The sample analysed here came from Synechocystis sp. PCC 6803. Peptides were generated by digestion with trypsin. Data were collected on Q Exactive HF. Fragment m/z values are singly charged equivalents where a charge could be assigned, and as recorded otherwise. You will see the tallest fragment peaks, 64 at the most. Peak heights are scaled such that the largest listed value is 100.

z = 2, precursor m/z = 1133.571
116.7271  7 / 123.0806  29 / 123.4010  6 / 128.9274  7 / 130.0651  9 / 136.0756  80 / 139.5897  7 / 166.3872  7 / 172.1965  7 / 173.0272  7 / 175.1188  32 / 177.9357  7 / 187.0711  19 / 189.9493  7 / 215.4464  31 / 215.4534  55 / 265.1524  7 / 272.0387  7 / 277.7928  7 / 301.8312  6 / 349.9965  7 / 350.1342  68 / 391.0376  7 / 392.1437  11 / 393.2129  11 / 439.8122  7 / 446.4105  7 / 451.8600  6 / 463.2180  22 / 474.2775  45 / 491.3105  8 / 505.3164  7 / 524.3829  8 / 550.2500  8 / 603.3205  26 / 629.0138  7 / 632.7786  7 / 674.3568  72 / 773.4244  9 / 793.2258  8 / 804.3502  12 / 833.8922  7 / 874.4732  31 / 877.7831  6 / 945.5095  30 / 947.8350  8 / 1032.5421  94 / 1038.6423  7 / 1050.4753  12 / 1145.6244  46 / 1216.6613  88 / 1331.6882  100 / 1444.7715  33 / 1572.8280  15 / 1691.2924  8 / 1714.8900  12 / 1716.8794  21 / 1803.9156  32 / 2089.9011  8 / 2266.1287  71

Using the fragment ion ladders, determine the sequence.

The precursor appears at m/z 1133.571 with charge 2+; its neutral mass is 2265.127 Da.

In the y series, reading runs from the C-terminus and begins at water plus a proton (19.018):
y1 175.1188: +156.1010 = R
y? 474.2775: +299.1587 = maybe L/I + W; order not shown
y? 603.3205: +129.0430 = E
y? 674.3568: +71.0363 = A
y? 773.4244: +99.0676 = V
y? 874.4732: +101.0488 = T
y? 945.5095: +71.0363 = A
y? 1032.5421: +87.0326 = S
y? 1145.6244: +113.0823 = L/I
y? 1216.6613: +71.0369 = A
y? 1331.6882: +115.0269 = D
y? 1444.7715: +113.0833 = L/I
y? 1572.8280: +128.0565 = Q
y? 1716.8794: +144.0514 = maybe G + S; order not shown
y? 1803.9156: +87.0362 = S
Last y -> MH+ (whole peptide): 462.22 = a gap (residues unknown)

Starting from a proton (1.007), the b series reads from the N-terminus:
b? 187.0711: +186.0638 = maybe W, or A + D, or E + G; order not shown
b? 350.1342: +163.0631 = Y
b? 463.2180: +113.0838 = L/I
b? 550.2500: +87.0320 = S
b? 1050.4753: +500.2253 = a gap (residues unknown)

Partial sequence: <186.0638>YLS<144.0514>QLDALSATVAE<299.1587>R. Read L as L or I.

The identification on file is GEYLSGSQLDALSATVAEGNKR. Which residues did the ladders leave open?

186.0638: GE, 186.064 by calculation
144.0514: GS, 144.053 by calculation
299.1587: GNK, 299.159 by calculation
Whole peptide: calculated 2265.124 Da, measured 2265.127.

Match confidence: 0.99
Peak annotations:
| m/z | ion |
|---|---|
| 175.1188 | y1 |
| 474.2775 | y4 |
| 603.3205 | y5 |
| 674.3568 | y6 |
| 773.4244 | y7 |
| 874.4732 | y8 |
| 945.5095 | y9 |
| 1032.5421 | y10 |
| 1145.6244 | y11 |
| 1216.6613 | y12 |
| 1331.6882 | y13 |
| 1444.7715 | y14 |
| 1572.8280 | y15 |
| 1716.8794 | y17 |
| 1803.9156 | y18 |
| 187.0711 | b2 |
| 350.1342 | b3 |
| 463.2180 | b4 |
| 550.2500 | b5 |
| 1050.4753 | b10 |
| 804.3502 | b8-H2O |
| 2266.1287 | precursor |
| 136.0756 | imm. Y |